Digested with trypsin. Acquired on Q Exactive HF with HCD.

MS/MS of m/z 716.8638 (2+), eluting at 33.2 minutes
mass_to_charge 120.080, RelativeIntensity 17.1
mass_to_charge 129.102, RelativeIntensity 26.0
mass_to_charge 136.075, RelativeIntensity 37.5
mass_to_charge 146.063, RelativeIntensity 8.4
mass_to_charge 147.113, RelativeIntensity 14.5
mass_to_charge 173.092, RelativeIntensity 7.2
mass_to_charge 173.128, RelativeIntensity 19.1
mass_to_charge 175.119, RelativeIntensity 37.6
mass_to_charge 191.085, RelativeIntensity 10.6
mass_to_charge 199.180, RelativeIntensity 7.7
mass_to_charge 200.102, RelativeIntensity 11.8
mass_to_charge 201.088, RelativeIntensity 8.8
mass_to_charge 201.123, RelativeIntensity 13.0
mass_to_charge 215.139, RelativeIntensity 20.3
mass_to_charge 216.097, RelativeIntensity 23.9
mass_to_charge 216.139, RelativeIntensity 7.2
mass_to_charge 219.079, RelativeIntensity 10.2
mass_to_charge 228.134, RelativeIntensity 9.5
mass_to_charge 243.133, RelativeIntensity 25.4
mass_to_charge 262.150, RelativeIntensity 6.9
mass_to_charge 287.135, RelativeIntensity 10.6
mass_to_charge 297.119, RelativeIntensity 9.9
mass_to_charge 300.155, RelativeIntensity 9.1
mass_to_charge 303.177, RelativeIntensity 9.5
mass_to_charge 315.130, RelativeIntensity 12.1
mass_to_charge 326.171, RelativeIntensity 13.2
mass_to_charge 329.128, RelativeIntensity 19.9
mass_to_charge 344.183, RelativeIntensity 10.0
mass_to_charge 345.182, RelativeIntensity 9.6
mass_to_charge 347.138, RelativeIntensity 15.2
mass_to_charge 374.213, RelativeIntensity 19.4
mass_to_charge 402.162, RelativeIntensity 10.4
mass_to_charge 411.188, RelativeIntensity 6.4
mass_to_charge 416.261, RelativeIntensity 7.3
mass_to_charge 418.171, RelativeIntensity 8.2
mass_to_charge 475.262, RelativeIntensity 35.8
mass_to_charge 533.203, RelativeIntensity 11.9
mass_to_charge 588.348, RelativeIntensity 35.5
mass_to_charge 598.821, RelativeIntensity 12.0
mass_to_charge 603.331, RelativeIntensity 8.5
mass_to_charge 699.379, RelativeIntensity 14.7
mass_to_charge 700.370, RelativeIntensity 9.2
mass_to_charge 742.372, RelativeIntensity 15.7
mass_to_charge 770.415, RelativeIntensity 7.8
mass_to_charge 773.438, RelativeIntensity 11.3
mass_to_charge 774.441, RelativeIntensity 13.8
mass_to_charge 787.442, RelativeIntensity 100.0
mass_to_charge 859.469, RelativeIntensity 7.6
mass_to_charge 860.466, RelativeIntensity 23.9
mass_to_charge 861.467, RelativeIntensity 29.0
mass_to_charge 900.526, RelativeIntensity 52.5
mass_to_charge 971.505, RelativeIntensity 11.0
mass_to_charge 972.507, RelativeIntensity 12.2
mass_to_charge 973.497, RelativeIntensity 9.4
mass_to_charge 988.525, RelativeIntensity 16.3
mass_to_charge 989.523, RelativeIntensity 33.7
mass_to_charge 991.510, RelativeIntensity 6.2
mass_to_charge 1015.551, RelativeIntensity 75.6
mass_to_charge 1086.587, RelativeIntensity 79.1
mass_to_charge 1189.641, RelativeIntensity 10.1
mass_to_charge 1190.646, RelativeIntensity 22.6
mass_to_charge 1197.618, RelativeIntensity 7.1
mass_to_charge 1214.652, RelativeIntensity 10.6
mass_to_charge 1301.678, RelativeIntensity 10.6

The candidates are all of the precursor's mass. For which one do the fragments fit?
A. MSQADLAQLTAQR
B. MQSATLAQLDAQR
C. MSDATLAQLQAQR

Answer: A

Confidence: confident, 99%
Interpreted peaks:
| m/z | ion |
|---|---|
| 173.092 | internal TA |
| 175.119 | y1 |
| 191.085 | a2 |
| 200.102 | internal QA |
| 215.139 | internal LT |
| 216.097 | internal SQ |
| 219.079 | b2 |
| 287.135 | internal SQA |
| 300.155 | internal ADL |
| 303.177 | y2 |
| 315.130 | internal QAD |
| 329.128 | b3-18 |
| 347.138 | b3 |
| 374.213 | y3 |
| 402.162 | internal SQAD |
| 418.171 | b4 |
| 475.262 | y4 |
| 533.203 | b5 |
| 588.348 | y5 |
| 598.821 | y11-18^2 |
| 699.379 | y6-17 |
| 770.415 | y7-17 |
| 787.442 | y7 |
| 900.526 | y8 |
| 1015.551 | y9 |
| 1086.587 | y10 |
| 1197.618 | y11-17 |
| 1214.652 | y11 |
| 1301.678 | y12 |